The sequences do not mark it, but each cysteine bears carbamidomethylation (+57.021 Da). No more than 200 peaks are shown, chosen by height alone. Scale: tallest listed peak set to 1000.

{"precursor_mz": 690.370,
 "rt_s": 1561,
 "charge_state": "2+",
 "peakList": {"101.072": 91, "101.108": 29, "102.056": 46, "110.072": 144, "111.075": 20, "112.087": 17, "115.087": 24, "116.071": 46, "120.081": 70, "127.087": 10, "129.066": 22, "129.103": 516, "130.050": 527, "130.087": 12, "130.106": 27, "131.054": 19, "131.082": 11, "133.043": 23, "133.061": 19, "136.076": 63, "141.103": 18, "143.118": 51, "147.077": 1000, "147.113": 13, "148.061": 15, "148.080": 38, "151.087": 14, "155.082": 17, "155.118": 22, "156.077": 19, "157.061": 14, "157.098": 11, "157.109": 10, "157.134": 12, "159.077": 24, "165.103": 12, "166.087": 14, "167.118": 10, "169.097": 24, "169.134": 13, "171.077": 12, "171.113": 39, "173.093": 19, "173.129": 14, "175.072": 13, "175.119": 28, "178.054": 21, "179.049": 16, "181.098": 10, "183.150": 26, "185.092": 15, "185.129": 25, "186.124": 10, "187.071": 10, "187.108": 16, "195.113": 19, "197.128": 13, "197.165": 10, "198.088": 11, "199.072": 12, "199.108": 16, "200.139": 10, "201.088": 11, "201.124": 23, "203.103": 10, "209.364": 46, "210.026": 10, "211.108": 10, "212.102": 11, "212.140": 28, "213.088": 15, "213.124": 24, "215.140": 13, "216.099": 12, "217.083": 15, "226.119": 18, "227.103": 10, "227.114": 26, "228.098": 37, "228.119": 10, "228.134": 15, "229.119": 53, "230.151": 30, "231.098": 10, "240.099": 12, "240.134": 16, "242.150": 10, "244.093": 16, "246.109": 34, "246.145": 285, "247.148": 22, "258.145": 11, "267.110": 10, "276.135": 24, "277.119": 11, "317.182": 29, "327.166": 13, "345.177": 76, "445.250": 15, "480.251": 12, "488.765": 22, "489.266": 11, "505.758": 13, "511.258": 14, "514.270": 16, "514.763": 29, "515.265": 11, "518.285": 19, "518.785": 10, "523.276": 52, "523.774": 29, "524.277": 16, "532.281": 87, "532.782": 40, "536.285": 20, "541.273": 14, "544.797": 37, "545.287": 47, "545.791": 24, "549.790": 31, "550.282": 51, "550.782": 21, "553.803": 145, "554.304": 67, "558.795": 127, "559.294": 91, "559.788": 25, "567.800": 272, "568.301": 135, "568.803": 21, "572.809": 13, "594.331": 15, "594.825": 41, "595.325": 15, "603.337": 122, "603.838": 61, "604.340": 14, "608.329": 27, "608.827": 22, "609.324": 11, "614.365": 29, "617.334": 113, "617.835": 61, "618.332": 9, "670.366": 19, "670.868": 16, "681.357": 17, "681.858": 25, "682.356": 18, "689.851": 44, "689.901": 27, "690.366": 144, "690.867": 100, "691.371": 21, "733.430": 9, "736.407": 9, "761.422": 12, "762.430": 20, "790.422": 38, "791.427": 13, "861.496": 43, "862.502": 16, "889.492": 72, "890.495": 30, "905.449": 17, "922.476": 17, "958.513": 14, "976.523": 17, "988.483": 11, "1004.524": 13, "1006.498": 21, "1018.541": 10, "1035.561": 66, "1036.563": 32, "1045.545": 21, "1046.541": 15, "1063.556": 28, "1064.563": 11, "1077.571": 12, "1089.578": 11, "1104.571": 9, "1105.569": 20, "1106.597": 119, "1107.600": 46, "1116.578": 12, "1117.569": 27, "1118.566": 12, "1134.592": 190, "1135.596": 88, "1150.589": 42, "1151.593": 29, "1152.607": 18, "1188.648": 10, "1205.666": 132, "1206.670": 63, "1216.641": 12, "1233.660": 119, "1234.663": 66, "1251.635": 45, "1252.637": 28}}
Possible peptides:
1. KTDLRFQSSAVQ - 99%
Modifications: none
Chemical formula: C59H98N18O20
Explained intensity: 66%
Cleavages seen: 10 of 11
Cleavage: one end was not made by the enzyme
Fragment annotation:
immonium Q: 101.072
a1: 101.108
immonium R-NH3: 112.087
immonium F: 120.081
y1-H2O: 129.066
y1-NH3: 130.050
y1-NH3 M+1: 131.054
int. SA-CO: 131.082
int. AV-CO: 143.118
y1: 147.077
y1 M+1: 148.080
int. SS-H2O: 157.061
int. SA: 159.077
int. AV: 171.113
int. SS: 175.072
int. QS-H2O: 198.088
int. TD-H2O: 199.072
b2-H2O: 212.140
b2-NH3: 213.124
int. QS: 216.099
int. TD: 217.083
int. SSA-H2O: 228.098
y2-H2O: 228.134
y2-NH3: 229.119
b2: 230.151
int. SAV-H2O: 240.134
int. SSA: 246.109
y2: 246.145
y2 M+1: 247.148
int. SAV: 258.145
int. FQ: 276.135
y3: 317.182
b3-H2O: 327.166
b3: 345.177
b7++: 445.250
b8-NH3++: 480.251
b8++: 488.765
b8++ M+1: 489.266
y9++: 518.285
y9++ M+1: 518.785
b9-H2O++: 523.276
b9-H2O++ M+1: 523.774
b9-H2O++ M+2: 524.277
b9++: 532.281
b9++ M+1: 532.782
b10-H2O++: 558.795
b10-H2O++ M+1: 559.294
b10++: 567.800
b10++ M+1: 568.301
b10++ M+2: 568.803
b11-H2O++: 608.329
b11-H2O++ M+1: 608.827
b11-H2O++ M+2: 609.324
b5: 614.365
b11++: 617.334
b11++ M+1: 617.835
b11++ M+2: 618.332
precursor-H2O++: 681.357
precursor-NH3++: 681.858
precursor-NH3++ M+1: 682.356
precursor++: 690.366
precursor++ M+1: 690.867
precursor++ M+2: 691.371
a7: 861.496
a7 M+1: 862.502
b7: 889.492
b7 M+1: 890.495
y8-NH3: 905.449
y8: 922.476
b8-H2O: 958.513
b8: 976.523
y9-NH3: 1018.541
y9: 1035.561
y9 M+1: 1036.563
b9-H2O: 1045.545
b9-H2O M+1: 1046.541
b9: 1063.556
b9 M+1: 1064.563
a10: 1106.597
a10 M+1: 1107.600
b10-H2O: 1116.578
b10-NH3: 1117.569
b10-NH3 M+1: 1118.566
b10: 1134.592
b10 M+1: 1135.596
y10: 1150.589
y10 M+1: 1151.593
a11: 1205.666
a11 M+1: 1206.670
b11-NH3: 1216.641
b11: 1233.660
b11 M+1: 1234.663
y11: 1251.635
y11 M+1: 1252.637

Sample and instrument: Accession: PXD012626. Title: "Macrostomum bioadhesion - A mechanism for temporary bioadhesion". Sample from Macrostomum lignano. Conditions of this sample: strain: DV1; material: tail tissue; extract: deglycosylated. Protein cleavage by Lys-N. How were the spectra acquired? On Q Exactive, using HCD.